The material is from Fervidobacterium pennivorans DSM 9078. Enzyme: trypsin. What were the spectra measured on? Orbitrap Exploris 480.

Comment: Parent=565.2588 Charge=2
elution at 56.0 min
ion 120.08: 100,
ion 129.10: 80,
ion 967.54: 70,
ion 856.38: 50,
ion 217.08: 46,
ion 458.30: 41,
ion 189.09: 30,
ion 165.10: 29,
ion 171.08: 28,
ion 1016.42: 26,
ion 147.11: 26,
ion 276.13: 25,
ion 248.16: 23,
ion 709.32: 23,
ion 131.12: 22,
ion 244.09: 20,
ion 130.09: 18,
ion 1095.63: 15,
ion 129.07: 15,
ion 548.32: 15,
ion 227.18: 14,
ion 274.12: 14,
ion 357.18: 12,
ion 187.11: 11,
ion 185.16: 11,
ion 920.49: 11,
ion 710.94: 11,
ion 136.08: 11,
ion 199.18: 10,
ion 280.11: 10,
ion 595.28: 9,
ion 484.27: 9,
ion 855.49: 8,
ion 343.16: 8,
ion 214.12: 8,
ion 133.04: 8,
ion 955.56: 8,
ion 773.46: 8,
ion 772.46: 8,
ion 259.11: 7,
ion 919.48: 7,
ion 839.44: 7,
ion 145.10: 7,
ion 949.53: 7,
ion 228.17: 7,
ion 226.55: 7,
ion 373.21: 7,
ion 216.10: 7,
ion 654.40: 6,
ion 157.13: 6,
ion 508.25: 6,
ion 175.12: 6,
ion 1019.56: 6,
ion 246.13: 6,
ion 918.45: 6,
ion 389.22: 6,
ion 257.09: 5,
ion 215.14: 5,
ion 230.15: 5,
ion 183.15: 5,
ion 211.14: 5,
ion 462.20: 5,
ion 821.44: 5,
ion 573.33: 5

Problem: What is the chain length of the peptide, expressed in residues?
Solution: 9 residues.

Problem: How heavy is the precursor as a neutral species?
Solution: Neutral mass: 1128.503 Da; formula: (m/z − 1.00728) × 2.

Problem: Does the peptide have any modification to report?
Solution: Yes, record carbamidomethylation on C2.

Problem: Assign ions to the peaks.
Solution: immonium F (120.08), y7 (856.38), y8 (1016.42), y6 (709.32), b2 (274.12), y5 (595.28), immonium C(cam) (133.04), y4 (508.25), a2 (246.13)

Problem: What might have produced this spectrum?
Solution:
1. IC[Carbamidomethyl]FNSAFRD	near certain

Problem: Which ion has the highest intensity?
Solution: The ion observed at m/z 120.08 is immonium F. It represents the immonium ion of phenylalanine.

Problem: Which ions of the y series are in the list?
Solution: y4, y5, y6, y7 and y8.